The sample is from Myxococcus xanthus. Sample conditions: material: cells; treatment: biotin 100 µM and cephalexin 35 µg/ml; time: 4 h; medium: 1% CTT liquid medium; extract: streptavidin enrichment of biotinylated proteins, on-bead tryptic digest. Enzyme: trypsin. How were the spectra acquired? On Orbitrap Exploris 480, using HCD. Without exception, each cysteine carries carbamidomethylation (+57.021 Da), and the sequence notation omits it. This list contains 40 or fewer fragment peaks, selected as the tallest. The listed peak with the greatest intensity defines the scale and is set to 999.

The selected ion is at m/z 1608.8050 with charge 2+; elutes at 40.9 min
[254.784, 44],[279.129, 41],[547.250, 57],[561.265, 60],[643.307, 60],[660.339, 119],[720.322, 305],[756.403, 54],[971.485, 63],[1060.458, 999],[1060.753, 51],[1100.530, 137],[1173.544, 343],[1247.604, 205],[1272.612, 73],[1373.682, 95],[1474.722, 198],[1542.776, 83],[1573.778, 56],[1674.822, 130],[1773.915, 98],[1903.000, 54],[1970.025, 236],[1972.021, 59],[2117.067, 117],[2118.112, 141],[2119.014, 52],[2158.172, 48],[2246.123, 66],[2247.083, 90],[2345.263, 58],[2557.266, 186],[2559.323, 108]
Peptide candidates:
  IGVDQFPDVEFPVVTVTTVLPGADPESMEK, fairly confident
Mods: none
Elemental formula: C145H226N32O48S
Calculated mass: 3215.5948 Da
Mass error: +0.2 ppm
Intensity explained: 80%
Stretches of unproven order: I1-F6, P7-V9, P12-V13, P21-D24, P25-K30
Interpreted peaks:
b(6)-17 643.307
b(6) 660.339
y(6) 720.322
b(9) 971.485
y(10) 1060.458
b(10) 1100.530
y(11) 1173.544
b(11) 1247.604
y(12) 1272.612
y(13) 1373.682
y(14) 1474.722
b(14) 1542.776
y(15) 1573.778
y(16) 1674.822
y(17) 1773.915
y(19) 1970.025
y(20) 2117.067
y(21) 2246.123
y(24) 2557.266